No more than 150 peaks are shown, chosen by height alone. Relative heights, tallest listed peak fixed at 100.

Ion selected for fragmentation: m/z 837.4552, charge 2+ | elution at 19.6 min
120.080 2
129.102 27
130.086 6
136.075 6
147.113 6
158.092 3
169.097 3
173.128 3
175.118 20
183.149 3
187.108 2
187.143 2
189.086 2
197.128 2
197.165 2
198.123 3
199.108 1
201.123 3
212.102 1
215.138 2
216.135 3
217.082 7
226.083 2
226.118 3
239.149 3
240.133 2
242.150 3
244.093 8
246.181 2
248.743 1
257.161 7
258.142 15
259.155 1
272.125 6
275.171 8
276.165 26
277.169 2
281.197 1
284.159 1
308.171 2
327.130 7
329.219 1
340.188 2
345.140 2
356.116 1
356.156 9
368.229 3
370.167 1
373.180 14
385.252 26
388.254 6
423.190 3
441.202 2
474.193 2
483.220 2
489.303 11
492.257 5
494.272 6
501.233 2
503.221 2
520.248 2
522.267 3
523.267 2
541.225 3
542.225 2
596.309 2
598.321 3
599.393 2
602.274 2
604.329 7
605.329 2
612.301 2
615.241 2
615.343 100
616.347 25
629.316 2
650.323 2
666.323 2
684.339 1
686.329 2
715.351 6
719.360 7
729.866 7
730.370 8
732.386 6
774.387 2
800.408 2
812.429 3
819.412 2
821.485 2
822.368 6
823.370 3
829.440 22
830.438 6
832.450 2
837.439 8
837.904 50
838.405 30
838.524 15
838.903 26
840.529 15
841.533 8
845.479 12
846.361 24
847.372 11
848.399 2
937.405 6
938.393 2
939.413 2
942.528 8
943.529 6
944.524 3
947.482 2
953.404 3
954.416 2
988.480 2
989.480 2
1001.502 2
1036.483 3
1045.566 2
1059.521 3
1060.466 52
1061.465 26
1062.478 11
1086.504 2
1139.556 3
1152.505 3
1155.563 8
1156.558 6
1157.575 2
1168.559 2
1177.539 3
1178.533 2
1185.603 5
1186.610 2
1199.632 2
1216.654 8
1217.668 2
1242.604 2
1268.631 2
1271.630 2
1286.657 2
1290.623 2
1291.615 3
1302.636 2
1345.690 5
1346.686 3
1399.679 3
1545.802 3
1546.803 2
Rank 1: KSLEGNTVLQDTLQK - 0.99
Mods: none | Monoisotopic mass: 1672.8996 Da | Mass error: -2.2 ppm | Bond coverage: 13 of 14 | Order taken from the database: G5-N6
Marked peaks: 129.102 y1-H2O+; 130.086 y1-NH3+; 147.113 y1+; 198.123 b2-H2O+; 199.108 b2-NH3+; 216.135 b2+; 257.161 y2-H2O+; 258.142 y2-NH3+; 275.171 y2+; 327.130 int. QDT-H2O; 329.219 b3+; 345.140 int. QDT; 388.254 y3+; 489.303 y4+; 604.329 y5+; 605.329 y5+ 13C; 612.301 b6-NH3+; 629.316 b6+; 715.351 y6-NH3+; 730.370 b7+; 732.386 y6+; 829.440 b8+; 830.438 b8+ 13C; 845.479 y7+; 942.528 b9+; 943.529 b9+ 13C; 1185.603 b11+; 1186.610 b11+ 13C; 1199.632 y11-NH3+; 1216.654 y11+; 1217.668 y11+ 13C; 1268.631 b12-H2O+; 1286.657 b12+; 1345.690 y12+; 1346.686 y12+ 13C; 1545.802 y14+; 1546.803 y14+ 13C

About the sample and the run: Protein digestion was performed with trypsin. Frag. method: HCD.